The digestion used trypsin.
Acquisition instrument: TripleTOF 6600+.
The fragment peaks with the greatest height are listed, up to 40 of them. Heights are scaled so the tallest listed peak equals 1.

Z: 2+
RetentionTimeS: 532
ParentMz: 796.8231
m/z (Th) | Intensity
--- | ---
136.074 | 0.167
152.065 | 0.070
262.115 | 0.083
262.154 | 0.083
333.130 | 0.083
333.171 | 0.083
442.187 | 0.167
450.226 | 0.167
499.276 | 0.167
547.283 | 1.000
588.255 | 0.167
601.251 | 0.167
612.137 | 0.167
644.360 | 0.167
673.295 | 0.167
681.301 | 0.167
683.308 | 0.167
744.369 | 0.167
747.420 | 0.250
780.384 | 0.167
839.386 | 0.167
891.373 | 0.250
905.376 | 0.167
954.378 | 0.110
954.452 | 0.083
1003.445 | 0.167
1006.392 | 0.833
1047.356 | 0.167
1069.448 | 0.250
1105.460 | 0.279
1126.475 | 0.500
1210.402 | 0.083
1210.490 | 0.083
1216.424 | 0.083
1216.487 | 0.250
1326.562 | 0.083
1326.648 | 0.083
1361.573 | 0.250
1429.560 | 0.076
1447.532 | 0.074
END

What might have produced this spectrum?
YSDTGDDYEPSTSR [0.99]

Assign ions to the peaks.
547.283 = y5, 1126.475 = y10, 1069.448 = y9, 136.074 = immonium Y, 450.226 = y4, 839.386 = y7, 262.154 = y2, 1210.490 = y11-NH3, 1429.560 = y13

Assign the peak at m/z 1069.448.
m/z 1069.448 is identified as y9, representing the last 9 residues (DDYEPSTSR), charge 1+.

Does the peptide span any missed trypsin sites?
None present.

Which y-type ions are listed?
y2, y4, y5, y7, y9, y10 and y13.